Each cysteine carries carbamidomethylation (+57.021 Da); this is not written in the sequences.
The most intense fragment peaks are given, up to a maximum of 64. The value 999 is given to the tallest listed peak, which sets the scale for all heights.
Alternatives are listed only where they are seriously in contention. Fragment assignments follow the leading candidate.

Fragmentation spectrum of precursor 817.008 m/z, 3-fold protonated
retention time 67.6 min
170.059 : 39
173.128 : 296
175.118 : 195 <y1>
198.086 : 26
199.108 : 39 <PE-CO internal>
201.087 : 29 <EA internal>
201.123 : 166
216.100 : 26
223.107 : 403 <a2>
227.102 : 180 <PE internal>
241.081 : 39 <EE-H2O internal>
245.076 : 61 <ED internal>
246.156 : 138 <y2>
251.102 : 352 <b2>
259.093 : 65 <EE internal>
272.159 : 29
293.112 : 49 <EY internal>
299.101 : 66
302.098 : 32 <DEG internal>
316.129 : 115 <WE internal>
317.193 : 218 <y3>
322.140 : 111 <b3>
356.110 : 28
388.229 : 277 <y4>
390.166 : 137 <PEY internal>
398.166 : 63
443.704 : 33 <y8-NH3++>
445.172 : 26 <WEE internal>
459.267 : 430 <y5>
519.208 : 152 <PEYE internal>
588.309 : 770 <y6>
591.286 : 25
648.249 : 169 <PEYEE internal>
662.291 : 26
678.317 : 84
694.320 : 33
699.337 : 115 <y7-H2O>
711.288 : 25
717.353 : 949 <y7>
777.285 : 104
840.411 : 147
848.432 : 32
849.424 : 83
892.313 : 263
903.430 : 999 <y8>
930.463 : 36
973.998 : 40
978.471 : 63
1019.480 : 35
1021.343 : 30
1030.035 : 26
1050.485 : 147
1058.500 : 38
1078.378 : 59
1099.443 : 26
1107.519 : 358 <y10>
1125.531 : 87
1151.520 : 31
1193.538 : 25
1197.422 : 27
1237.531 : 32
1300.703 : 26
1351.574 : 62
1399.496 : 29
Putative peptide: SYAPEYEEEDEGFWEEAAAAR
How sure: high
Modified residues: none
Formula: C108H145N25O41
Explained intensity: 73%
Protein match: Mannosyl-oligosaccharide glucosidase (SMACR_02532, A0A8S8ZRW4)
Location: 375-395
Protein's organism: Sordaria macrospora
Neutral mass: 2448.002 Da
Residues whose order the peaks leave open: S1-Y2, P4-E11, G12-F13

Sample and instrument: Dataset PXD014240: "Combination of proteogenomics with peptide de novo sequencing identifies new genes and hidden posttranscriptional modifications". Species of origin: Sordaria macrospora. Conditions of this sample: strain: R19027 (wild type); genotype: wild type; genome: PRJNA391581; material: mycelium; time: 7 days; medium: BMM liquid medium; method: trypsin digestion, pH 8. Enzymatic digestion was performed using trypsin.